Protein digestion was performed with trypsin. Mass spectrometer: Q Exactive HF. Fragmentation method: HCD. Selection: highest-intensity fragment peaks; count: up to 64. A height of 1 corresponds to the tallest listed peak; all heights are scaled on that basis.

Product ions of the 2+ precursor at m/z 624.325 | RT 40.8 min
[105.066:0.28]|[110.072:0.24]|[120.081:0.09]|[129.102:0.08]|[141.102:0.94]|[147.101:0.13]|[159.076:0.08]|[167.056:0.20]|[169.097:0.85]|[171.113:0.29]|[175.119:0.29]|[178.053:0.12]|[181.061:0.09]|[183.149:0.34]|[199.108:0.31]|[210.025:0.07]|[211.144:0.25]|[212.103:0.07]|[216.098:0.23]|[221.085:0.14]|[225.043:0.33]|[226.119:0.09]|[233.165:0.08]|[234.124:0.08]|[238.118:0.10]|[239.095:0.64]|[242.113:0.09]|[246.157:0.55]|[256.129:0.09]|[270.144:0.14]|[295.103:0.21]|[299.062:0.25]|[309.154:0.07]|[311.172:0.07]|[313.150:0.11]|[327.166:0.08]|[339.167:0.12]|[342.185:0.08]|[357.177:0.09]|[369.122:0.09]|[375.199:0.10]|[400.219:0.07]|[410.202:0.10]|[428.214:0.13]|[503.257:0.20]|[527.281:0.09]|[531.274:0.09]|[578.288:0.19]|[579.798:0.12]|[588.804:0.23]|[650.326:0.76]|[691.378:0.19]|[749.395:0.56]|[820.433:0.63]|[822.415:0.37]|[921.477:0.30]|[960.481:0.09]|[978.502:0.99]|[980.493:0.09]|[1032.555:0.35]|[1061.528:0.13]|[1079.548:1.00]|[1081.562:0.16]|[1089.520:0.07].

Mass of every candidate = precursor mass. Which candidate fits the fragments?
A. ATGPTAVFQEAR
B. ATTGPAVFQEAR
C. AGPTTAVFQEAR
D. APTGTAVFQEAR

D (APTGTAVFQEAR). A count of matched b and y ions gives 11 for A, 9 for B, 12 for C and 15 for D.

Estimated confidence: secure, 99%
Fragment ions: 1079.548 = y10 | 978.502 = y9 | 141.102 = a2 | 169.097 = b2 | 650.326 = y5 | 820.433 = y7 | 749.395 = y6 | 246.157 = y2 | 199.108 = int. PT | 921.477 = y8 | 175.119 = y1 | 171.113 = int. AV | 588.804 = y11++ | 503.257 = y4 | 270.144 = b3 | 1061.528 = y10-H2O | 428.214 = b5 | 579.798 = y11-H2O++ | 410.202 = b5-H2O | 238.118 = int. PTG-H2O | 375.199 = y3 | 531.274 = y10-H2O++ | 120.081 = imm F | 357.177 = int. PTGT | 256.129 = int. PTG | 527.281 = int. PTGTAV | 159.076 = int. TG | 327.166 = b4 | 400.219 = a5 | 309.154 = b4-H2O